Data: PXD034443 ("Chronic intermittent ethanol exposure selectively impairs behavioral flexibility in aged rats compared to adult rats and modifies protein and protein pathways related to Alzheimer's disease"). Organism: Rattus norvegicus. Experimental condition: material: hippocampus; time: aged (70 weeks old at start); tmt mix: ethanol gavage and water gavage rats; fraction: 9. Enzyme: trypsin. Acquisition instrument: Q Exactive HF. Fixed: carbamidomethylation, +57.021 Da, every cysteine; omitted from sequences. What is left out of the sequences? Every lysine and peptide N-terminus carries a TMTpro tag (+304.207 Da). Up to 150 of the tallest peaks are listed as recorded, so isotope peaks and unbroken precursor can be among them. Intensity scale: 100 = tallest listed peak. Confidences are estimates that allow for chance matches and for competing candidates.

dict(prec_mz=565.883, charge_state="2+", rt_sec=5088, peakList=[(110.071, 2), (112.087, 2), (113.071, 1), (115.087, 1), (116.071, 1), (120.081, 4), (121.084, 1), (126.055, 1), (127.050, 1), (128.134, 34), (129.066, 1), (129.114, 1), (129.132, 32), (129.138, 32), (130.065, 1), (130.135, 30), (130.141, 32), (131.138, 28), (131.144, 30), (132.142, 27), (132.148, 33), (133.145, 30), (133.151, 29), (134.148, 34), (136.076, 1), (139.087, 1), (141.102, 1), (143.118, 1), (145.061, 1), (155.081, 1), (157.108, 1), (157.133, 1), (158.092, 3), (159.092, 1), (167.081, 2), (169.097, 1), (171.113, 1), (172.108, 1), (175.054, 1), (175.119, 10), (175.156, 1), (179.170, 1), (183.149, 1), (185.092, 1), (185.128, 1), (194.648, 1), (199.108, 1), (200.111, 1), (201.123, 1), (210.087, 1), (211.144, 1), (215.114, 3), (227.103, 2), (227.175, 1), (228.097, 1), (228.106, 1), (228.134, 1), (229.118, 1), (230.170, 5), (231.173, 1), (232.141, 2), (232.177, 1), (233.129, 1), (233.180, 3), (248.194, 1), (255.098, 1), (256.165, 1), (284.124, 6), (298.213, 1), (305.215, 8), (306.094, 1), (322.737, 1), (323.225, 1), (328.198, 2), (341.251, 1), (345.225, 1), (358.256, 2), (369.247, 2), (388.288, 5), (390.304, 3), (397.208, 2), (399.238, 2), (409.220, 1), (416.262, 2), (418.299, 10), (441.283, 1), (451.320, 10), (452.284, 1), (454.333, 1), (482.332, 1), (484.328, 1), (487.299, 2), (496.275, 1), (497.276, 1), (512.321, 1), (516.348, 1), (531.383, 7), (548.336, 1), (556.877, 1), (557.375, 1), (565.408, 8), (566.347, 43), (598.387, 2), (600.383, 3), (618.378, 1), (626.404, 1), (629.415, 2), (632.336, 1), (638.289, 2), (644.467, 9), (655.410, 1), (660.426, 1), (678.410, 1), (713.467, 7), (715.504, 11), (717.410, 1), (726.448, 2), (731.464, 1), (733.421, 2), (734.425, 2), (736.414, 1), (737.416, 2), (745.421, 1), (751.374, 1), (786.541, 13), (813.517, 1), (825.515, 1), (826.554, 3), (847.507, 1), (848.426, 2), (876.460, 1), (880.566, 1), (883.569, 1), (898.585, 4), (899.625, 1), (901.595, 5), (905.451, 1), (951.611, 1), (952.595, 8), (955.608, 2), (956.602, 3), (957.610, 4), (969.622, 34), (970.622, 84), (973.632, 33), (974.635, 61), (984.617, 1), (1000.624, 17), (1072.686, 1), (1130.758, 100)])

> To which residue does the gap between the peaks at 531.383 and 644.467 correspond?
Peak-to-peak difference 113.084; matches leucine or isoleucine (L/I), residue mass 113.084.

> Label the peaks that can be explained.
112.087 R-NH3 immonium, 128.134 tag reporter, 129.114 R immonium, 129.132 tag reporter, 129.138 tag reporter, 130.135 tag reporter, 130.141 tag reporter, 131.138 tag reporter, 131.144 tag reporter, 132.142 tag reporter, 132.148 tag reporter, 133.145 tag reporter, 133.151 tag reporter, 134.148 tag reporter, 157.108 y(1)-H2O, 158.092 y(1)-NH3, 175.119 y(1), 215.114 y(2)-NH3, 232.141 y(2), 305.215 cleaved tag, 328.198 y(3)-NH3, 345.225 y(3), 390.304 a(1), 399.238 y(4)-NH3, 416.262 y(4), 418.299 b(1), 487.299 y(5), 531.383 b(2), 556.877 parent-H2O²⁺, 557.375 parent-H2O²⁺ M+1, 600.383 y(6), 644.467 b(3), 713.467 y(7), 715.504 b(4), 786.541 b(5), 899.625 b(6), 1130.758 parent

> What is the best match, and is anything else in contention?
LLLAALGR
Confidence: confident
Runners-up: none

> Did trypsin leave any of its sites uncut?
Zero missed sites.

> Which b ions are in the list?
b1, b2, b3, b4, b5 and b6.